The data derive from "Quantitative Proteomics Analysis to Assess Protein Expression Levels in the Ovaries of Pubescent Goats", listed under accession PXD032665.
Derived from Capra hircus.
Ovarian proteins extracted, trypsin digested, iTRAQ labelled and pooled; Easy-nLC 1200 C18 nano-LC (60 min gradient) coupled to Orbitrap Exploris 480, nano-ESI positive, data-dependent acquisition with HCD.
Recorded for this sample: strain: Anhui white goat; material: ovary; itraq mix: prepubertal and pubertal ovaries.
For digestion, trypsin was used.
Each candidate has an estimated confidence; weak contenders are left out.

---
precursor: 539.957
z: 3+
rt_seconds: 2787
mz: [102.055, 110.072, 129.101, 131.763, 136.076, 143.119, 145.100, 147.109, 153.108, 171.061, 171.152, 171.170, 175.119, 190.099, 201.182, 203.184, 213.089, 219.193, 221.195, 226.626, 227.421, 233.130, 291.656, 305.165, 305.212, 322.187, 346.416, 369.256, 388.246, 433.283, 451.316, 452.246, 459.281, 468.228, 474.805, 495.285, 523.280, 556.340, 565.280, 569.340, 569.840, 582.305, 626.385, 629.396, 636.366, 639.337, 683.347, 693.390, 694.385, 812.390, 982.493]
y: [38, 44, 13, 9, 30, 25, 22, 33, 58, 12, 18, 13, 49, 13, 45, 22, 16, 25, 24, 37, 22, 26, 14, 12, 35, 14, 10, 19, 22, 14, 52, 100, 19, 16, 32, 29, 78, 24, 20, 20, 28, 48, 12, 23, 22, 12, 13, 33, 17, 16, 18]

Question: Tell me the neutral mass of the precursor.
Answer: Mass (neutral) 1616.849 Da, computed as (m/z − 1.00728) × 3.

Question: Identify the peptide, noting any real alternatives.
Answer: [iTRAQ8plex]-M[Oxidation]ALGLETPYFR, confident, 99%

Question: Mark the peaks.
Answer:
175.119	y1
322.187	y2
582.305	y4
291.656	y4++
683.347	y5
812.390	y6
982.493	y8
452.246	b1
523.280	b2
636.366	b3
693.390	b4
305.165	y2-NH3
468.228	y3-NH3
565.280	y4-NH3
495.285	a2
102.055	Imm-E
136.076	Imm-Y
305.212	cleaved tag